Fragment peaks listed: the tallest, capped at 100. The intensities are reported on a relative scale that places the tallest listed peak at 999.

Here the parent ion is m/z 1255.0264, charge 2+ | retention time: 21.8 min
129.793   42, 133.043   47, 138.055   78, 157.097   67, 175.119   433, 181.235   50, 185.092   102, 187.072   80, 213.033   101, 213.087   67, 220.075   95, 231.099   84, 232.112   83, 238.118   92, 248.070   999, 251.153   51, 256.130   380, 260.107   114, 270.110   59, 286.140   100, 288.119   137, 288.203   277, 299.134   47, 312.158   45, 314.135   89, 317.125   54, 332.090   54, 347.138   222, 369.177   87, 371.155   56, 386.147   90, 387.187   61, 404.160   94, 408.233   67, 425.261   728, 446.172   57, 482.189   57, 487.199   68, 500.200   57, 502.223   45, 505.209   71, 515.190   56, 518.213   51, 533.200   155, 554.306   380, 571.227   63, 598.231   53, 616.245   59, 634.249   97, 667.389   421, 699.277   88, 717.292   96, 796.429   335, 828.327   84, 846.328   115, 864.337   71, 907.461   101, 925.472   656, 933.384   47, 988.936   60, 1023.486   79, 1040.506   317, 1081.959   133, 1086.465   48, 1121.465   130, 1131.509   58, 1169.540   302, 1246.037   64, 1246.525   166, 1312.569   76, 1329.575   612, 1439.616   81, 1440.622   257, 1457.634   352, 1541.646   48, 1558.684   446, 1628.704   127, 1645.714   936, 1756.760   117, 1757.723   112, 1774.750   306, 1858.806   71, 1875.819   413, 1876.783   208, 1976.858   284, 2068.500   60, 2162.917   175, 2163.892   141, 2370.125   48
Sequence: SC[+57.0215]VGETTESTQC[+57.0215]EDEELEHLR
Conf.: 99%
Modified residues: carbamidomethylation on C2 and carbamidomethylation on C12 | Theoretical neutral mass: 2508.0381 Da | Mass error: +0.1 ppm | Bond coverage: 19 of 20 | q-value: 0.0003 | Organism: Homo sapiens | Precursor neutral mass: 2508.038 Da
Fragment matches:
248.070,b2
1645.714,y13
425.261,y3
925.472,y7
1329.575,y10
1558.684,y12
175.119,y1
667.389,y5
1875.819,y15
554.306,y4
1457.634,y11
796.429,y6
1040.506,y8
1774.750,y14
1169.540,y9
1976.858,y16
288.203,y2
1440.622,y11-17
347.138,b3
2162.917,y18
1246.525,prec-17^2+
533.200,b5
288.119,int(GET)
1081.959,y18^2+
1628.704,y13-17
1756.760,y14-18
846.328,b8-18
260.107,int(C[+57.0215]V)
1757.723,y14-17
907.461,y7-18
286.140,int(VGE)
634.249,b6
717.292,b7-18
220.075,a2
404.160,b4
386.147,b4-18
231.099,int(ET)
232.112,int(C[+57.0215]V-28)
1439.616,y11-18
187.072,int(GE)
1023.486,y8-17
505.209,a5
864.337,b8
408.233,y3-17
213.087,int(ET-18)
157.097,int(VG)
1246.037,prec-18^2+
387.187,int(VGET)
988.936,y16^2+
616.245,b6-18
270.110,int(GET-18)
1131.509,y19^2+
446.172,int(C[+57.0215]VGE)
515.190,b5-18
317.125,int(C[+57.0215]VG)
1541.646,y12-17
133.043,imm. C(cam)

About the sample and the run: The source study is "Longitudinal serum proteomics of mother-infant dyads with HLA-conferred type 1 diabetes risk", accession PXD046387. The sample is from Homo sapiens. Experimental condition: material: cord blood serum; clinical group: HLA-conferred type 1 diabetes risk; time: birth. The enzyme used for digestion was trypsin. Acquisition details: instrument Q Exactive HF, fragmentation HCD.